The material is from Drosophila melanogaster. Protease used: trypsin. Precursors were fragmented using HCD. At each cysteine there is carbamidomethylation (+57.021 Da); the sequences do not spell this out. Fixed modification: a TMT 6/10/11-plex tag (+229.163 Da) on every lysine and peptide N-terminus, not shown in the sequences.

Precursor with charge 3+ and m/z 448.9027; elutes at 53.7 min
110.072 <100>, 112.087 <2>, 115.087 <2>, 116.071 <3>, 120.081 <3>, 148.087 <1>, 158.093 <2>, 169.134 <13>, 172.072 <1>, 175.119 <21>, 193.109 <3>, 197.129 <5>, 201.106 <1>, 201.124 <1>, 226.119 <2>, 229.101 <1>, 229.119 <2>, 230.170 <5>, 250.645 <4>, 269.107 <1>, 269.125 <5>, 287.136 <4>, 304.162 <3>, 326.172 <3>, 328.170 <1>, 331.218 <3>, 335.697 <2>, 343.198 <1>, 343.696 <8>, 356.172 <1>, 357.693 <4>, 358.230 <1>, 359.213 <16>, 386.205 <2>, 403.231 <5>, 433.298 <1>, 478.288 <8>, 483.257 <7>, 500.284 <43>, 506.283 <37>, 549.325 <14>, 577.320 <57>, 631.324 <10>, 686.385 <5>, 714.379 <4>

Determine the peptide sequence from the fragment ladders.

Neutral precursor mass: 1343.686 Da, from m/z 448.9027 at charge 3+.

The y ladder begins at 19.018 (water plus a proton) and is read from the C-terminus:
y1 175.119: +156.101 = R
y2 304.162: +129.043 = E
y3 403.231: +99.069 = V
y4 500.284: +97.053 = P
y5 631.324: +131.040 = M
Remainder from the last y ion to MH+: 713.37 = a gap, left open

b series, read from the N-terminus, beginning at a proton (1.007):
b1 359.213: +358.206 = E with the terminal +229.16
b2 506.283: +147.070 = F
b3 577.320: +71.037 = A
b4 714.379: +137.059 = H

It matches EFAHMPVER, which is 1343.686 Da by calculation.

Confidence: 99%
Identified fragments:
110.072  Imm-H
577.320  b3
500.284  y4
506.283  b2
175.119  y1
359.213  b1
549.325  a3
169.134  int PV-CO
631.324  y5
478.288  a2
483.257  y4-NH3
403.231  y3
197.129  int PV
230.170  cleaved tag
686.385  a4
287.136  y2-NH3
250.645  y4(2+)
357.693  b4(2+)
714.379  b4
326.172  int PVE
331.218  a1
120.081  Imm-F
304.162  y2
386.205  y3-NH3
229.119  int VE
158.093  y1-NH3
112.087  Imm-R-NH3
201.124  int VE-CO
229.101  int MP
269.107  int HM
328.170  int MPV
201.106  int MP-CO
356.172  int FAH